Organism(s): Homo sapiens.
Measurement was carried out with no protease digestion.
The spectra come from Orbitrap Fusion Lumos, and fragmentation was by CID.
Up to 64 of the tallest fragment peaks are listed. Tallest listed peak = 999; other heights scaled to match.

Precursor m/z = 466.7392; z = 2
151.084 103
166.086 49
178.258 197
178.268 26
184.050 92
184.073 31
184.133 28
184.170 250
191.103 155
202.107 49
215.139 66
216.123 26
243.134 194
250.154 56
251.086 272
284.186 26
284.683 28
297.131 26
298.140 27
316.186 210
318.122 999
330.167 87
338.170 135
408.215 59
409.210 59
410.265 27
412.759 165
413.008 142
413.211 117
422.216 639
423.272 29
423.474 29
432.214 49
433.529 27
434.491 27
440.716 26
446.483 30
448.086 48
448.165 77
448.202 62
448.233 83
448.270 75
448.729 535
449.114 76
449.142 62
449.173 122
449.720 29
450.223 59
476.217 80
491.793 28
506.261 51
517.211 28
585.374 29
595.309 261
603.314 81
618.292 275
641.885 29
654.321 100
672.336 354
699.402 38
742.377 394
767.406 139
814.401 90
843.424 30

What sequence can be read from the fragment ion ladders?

The precursor's neutral mass is 931.464 Da, given m/z 466.7392 and charge 2+.

y ladder, read from the C-terminal end, beginning with water plus a proton (19.018):
y2 191.103: +172.085 = perhaps A + T (order unknown)
y3 338.170: +147.067 = F
y4 409.210: +71.040 = A
y5 506.261: +97.051 = P
y6 603.314: +97.053 = P
MH+ - last y ion: 329.16 = unidentified residues

b series, read from the N-terminus, beginning at a proton (1.007):
b2 243.134: +242.127 = perhaps E + L/I, or K + N (order unknown)
b3 330.167: +87.033 = S
b? 595.309: +265.142 = perhaps H + K (order unknown)
b? 742.377: +147.068 = F
b? 843.424: +101.047 = T
From the last b ion to the whole peptide (MH+ - H2O): 71.04 = A

Putting the steps together: [242.127]SPPAFTA. This is not a full sequence.

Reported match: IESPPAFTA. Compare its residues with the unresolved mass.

242.127 Da is IE, whose residues add up to 242.127.
Peptide mass: 931.465 Da (calculated).

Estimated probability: 99%
Annotated peaks:
191.103 → y2
215.139 → a2
243.134 → b2
330.167 → b3
338.170 → y3
409.210 → y4
506.261 → y5
595.309 → b6
603.314 → y6
672.336 → y7-H2O
742.377 → b7
843.424 → b8